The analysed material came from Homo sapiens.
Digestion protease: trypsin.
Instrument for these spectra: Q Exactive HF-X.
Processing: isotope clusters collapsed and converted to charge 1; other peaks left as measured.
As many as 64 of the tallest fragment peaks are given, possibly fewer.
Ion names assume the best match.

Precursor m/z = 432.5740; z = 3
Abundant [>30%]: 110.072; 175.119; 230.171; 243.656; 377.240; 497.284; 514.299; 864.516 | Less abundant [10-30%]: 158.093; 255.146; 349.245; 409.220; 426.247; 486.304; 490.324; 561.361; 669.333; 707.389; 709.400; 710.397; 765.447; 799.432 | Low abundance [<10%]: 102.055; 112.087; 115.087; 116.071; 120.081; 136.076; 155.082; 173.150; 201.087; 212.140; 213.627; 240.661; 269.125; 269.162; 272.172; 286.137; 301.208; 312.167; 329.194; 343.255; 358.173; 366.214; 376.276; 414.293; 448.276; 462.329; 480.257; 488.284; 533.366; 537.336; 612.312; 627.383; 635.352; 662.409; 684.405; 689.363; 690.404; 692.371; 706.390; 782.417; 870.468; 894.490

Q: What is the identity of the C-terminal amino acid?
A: R, arginine.

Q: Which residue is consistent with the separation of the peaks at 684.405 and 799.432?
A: The spacing comes out at 115.027. That corresponds to aspartate (D), residue mass 115.027.

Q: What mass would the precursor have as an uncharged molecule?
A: 1294.700 Da; that is (m/z − 1.00728) times 3.

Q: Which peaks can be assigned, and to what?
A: 110.072: imm. H, 112.087: imm. R-NH3, 120.081: imm. F, 155.082: int. PG, 158.093: y1-NH3, 175.119: y1, 213.627: y4^2, 230.171: tag ion, 255.146: y2-NH3, 272.172: y2, 312.167: y3-NH3, 329.194: y3, 349.245: a1, 377.240: b1, 409.220: y4-NH3, 426.247: y4, 480.257: y5-NH3, 486.304: a2, 497.284: y5, 514.299: b2, 612.312: y6, 627.383: b3, 669.333: y7, 684.405: b4, 782.417: y8, 799.432: b5, 870.468: b6

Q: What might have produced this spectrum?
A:
* (+229.16)-FHLGDAPGPR (near certain)

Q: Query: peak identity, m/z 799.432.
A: The peak at m/z 799.432 belongs to b5, i.e. the first 5 residues (FHLGD), charge 1+.

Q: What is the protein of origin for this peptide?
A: Zinc finger protein 444 (ZNF444, Q8N0Y2), residues 26 to 35.

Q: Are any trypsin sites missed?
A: No missed cleavages.